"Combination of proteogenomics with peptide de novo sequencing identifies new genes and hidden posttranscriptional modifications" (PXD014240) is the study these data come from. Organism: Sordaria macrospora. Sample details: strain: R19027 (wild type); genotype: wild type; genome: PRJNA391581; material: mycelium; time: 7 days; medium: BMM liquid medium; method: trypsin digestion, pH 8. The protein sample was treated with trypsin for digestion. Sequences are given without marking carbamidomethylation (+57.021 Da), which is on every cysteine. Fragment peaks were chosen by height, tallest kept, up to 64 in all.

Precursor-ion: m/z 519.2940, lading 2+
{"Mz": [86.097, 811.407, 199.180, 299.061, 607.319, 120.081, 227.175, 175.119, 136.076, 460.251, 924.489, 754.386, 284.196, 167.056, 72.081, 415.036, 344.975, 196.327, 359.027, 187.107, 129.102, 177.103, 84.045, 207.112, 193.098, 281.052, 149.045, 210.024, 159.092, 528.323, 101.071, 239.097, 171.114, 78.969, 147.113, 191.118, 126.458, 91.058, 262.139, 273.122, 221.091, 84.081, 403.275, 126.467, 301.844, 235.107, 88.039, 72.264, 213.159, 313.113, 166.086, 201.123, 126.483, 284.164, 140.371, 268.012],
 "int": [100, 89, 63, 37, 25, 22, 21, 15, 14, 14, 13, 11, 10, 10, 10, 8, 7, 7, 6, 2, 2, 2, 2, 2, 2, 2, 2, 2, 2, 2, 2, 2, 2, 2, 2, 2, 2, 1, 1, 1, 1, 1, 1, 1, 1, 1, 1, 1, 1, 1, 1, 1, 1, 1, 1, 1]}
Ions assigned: 175.119 -> y1 +R; 460.251 -> y4 +GID; 607.319 -> y5 +F; 754.386 -> y6 +F; 811.407 -> y7 +G; 924.489 -> y8 +L; 227.175 -> b2 +LL; 284.196 -> b3 +G; 273.122 -> y2-NH3; 199.180 -> a2; 171.114 -> internal-LG; 86.097 -> imm(L/I); 88.039 -> imm(D); 120.081 -> imm(F)
Potential peptides:
1. LLGFFGIDR | 99%
PTMs: none | Elemental formula: C50H76N12O12 | Precursor mass error: +2.8 ppm | Backbone bonds with an ion: 6 of 8 | Source protein: glycerol kinase (SMACR_07929, A0A8S8ZG66) | Organism: Sordaria macrospora | Stretches of unproven order: G6-D8